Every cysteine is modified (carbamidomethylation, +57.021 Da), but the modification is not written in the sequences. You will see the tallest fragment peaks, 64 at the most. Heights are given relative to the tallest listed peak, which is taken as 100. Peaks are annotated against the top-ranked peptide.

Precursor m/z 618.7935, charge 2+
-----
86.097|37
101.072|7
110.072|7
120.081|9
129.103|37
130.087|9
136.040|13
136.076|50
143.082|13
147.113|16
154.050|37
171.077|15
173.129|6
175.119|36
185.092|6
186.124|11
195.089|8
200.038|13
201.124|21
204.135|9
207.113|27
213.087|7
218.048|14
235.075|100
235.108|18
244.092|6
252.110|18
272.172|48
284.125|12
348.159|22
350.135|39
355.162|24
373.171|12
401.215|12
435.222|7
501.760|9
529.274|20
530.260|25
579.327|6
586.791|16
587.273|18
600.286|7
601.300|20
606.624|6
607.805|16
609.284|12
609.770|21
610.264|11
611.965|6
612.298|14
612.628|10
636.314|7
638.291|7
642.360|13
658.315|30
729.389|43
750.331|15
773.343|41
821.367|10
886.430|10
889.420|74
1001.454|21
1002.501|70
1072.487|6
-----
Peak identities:
86.10  imm(L/I)
101.07  imm(Q)
171.08  b_2-CH4SO
175.12  y_1
235.08  b_2
272.17  y_2
348.16  b_3
355.16  internal QEP
401.22  y_3
501.76  y_8 2+
529.27  y_4
586.79  p-CH4SO 2+
642.36  y_5
729.39  y_6
889.42  y_7
1002.50  y_8
Proposed sequence: SM[Oxidation]ICSIQEPR, 0.99
Modified residues: oxidation on M2 | Molecular formula: C49H85N15O18S2 | Precursor mass error: +7.0 ppm | Intensity explained: 42% | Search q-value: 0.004 | Observed mass: 1235.572 Da | Residues whose order the peaks leave open: S1-M2

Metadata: Enzymatic digestion was performed using trypsin. How were the spectra acquired? On Q Exactive, using HCD.